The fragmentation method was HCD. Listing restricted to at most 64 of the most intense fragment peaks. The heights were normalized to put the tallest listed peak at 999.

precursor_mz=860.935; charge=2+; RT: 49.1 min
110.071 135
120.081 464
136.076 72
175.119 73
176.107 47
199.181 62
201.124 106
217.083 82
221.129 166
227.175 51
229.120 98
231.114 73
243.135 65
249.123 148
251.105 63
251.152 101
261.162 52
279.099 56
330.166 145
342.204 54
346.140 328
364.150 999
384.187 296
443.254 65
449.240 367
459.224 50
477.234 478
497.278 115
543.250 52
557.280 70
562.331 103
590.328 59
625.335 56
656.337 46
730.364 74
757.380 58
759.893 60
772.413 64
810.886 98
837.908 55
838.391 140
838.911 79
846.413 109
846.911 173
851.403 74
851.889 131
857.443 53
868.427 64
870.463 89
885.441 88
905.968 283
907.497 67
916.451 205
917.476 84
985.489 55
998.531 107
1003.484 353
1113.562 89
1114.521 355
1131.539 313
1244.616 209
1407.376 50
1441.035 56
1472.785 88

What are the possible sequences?
#1 FTDLIQSGSFQLHLD (confidence 0.99)

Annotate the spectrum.
imm. H 110.071, imm. F 120.081, internal LI-CO 199.181, internal TD 217.083, a2 221.129, internal LI 227.175, y2-H2O 229.120, b2-H2O 231.114, b2 249.123, internal LH 251.152, internal TDL 330.166, internal DLI 342.204, b3-H2O 346.140, b3 364.150, y3 384.187, a4 449.240, b4-H2O 459.224, b4 477.234, y4 497.278, y5 625.335, y8 916.451, y9 1003.484, y10-NH3 1114.521, y10 1131.539, y11 1244.616